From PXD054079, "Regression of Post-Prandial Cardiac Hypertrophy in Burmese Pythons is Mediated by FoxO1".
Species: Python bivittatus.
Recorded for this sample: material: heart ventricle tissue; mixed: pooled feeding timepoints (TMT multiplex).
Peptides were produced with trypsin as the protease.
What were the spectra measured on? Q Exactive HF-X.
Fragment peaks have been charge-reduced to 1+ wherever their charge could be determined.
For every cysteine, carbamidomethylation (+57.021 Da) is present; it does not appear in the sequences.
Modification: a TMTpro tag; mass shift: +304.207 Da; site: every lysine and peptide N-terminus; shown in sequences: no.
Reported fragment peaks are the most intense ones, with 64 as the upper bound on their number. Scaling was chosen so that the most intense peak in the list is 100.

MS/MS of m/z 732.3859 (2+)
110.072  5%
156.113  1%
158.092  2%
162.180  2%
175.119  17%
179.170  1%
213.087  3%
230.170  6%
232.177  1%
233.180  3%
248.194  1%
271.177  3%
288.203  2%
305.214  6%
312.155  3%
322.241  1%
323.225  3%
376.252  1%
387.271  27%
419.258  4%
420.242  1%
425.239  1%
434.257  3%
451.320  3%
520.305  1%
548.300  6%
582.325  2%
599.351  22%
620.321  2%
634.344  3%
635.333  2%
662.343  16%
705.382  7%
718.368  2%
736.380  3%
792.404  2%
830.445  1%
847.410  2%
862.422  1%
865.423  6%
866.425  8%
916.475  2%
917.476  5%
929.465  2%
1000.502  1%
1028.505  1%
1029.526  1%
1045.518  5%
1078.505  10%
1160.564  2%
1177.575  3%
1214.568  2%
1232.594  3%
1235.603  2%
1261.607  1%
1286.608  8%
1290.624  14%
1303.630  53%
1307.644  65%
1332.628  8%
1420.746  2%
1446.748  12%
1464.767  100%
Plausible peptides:
- NESTEPDVIR	99%
Formula: C55[13C]7H103N15[15N]2O23
Monoisotopic mass: 1462.7588 Da
Mass error: -1.1 ppm
Bond coverage: 8 of 9
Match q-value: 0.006
Protein: Syntaxin-8 (STX8, A0A9F2R3R1)
Protein's organism: Python bivittatus
Observed mass: 1462.757 Da
Residues whose order the peaks leave open: P6-D7
Peak assignments: 158.09 y1-NH3, 175.12 y1, 271.18 y2-NH3, 288.20 y2, 305.21 tag ion, 312.16 int(PDV), 387.27 y3, 419.26 b1, 425.24 int(PDVI), 520.31 a2, 548.30 b2, 582.33 y5-NH3, 599.35 y5, 635.33 b3, 718.37 b4-H2O, 736.38 b4, 847.41 b5-H2O, 865.42 b5, 916.48 y8, 1045.52 y9